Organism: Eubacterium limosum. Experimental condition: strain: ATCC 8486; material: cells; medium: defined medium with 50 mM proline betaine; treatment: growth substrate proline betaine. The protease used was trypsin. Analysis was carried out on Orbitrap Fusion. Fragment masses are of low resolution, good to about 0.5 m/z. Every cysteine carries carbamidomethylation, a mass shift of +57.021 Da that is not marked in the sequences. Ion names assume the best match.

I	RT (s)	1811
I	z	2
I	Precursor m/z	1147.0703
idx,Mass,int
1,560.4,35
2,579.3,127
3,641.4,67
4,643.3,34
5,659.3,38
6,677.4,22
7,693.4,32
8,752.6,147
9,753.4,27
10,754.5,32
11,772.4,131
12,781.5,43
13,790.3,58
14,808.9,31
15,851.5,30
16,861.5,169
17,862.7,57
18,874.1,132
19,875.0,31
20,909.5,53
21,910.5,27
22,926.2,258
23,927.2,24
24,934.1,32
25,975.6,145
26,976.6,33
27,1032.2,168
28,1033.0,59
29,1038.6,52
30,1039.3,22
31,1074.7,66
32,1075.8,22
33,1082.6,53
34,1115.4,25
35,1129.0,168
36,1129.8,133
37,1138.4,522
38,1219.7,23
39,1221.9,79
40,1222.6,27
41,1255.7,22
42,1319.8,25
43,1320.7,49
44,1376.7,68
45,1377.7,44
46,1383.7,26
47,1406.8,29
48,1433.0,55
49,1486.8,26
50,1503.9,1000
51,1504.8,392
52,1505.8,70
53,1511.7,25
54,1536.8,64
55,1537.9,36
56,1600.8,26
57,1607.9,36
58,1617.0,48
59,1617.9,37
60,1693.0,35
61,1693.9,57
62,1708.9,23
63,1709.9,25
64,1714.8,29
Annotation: 579.3 [y5], 693.4 [y6], 861.5 [y8], 975.6 [y9], 1074.7 [y10], 1221.9 [y11], 1406.8 [y13], 1503.9 [y14], 752.6 [y14^2], 1617.0 [y15], 926.2 [y17^2], 1032.2 [y19^2], 1082.6 [y20^2], 677.4 [b6], 790.3 [b7], 1219.7 [b11], 1600.8 [b15], 1714.8 [b16], 1486.8 [y14-NH3], 659.3 [b6-H2O], 772.4 [b7-H2O], 1511.7 [b14-H2O], 1138.4 [p-H2O^2], 862.7 [y8 M+1], 976.6 [y9 M+1], 1075.8 [y10 M+1], 1504.8 [y14 M+1], 1617.9 [y15 M+1]
Rank 1: ETPDSFIPGQFVNPANPAVHR
Posterior probability: 0.99
Bonds covered: 12 of 20
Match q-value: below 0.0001
Order not shown by the fragments: P3-D4, S5-F6, G9-Q10, P14-A15, P17-R21